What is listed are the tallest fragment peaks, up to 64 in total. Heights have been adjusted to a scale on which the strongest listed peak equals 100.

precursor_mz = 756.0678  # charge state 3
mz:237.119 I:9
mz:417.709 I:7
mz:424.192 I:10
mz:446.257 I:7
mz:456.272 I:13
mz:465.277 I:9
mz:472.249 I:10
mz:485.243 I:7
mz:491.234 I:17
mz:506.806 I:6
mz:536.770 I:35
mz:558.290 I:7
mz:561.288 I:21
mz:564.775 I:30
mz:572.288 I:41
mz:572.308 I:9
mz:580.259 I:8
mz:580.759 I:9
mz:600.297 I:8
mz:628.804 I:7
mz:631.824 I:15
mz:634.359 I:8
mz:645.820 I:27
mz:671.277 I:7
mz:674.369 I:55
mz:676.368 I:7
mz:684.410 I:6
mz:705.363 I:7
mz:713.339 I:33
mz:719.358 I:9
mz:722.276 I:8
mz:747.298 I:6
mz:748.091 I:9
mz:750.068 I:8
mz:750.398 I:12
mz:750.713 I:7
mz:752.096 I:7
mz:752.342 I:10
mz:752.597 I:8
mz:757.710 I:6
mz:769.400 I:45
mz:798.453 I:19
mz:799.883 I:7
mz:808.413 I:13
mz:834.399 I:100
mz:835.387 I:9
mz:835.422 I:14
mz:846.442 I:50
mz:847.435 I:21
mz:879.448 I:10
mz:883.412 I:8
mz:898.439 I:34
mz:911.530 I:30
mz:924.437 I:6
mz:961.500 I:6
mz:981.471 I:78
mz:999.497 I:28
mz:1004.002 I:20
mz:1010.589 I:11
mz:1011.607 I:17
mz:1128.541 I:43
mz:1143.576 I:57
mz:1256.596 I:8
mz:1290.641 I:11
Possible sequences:
#1 NIKPPTFLVQETEGNIFYR, firm, 99%
Modifications: none | Precursor error: +1.0 ppm | Bond coverage: 9 of 18 | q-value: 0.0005 | Source protein: 3-ketoacyl-CoA thiolase (NEF87_002423, A0ABY6HRK5) | Position in protein: 142-160 | Measured neutral mass: 2265.182 Da
What each peak is: 456.272 [b8^2]; 485.243 [y3]; 491.234 [y8-H2O^2]; 564.775 [y9^2]; 628.804 [y10^2]; 634.359 [b11^2]; 676.368 [b12-NH3^2]; 750.068 [precursor-H2O^3]; 750.398 [precursor-NH3^3]; 769.400 [y6]; 798.453 [b7]; 799.883 [y13-NH3^2]; 808.413 [y13^2]; 898.439 [y7]; 911.530 [b8]; 981.471 [y8-H2O]; 999.497 [y8]; 1010.589 [b9]; 1128.541 [y9]; 1256.596 [y10]

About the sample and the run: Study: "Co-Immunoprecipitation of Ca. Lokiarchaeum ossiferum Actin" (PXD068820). Sampled organism(s): Candidatus Lokiarchaeum ossiferum. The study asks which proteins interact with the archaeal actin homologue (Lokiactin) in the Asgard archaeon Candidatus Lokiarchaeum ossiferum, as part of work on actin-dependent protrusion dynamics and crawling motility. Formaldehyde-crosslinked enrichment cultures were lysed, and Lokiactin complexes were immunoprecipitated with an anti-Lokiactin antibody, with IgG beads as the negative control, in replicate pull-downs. Experimental condition: material: formaldehyde-crosslinked cell lysate; treatment: IgG beads (control); extract: immunoprecipitation, on-bead digest. Proteins were subjected to digestion with trypsin. The data come from timsTOF HT.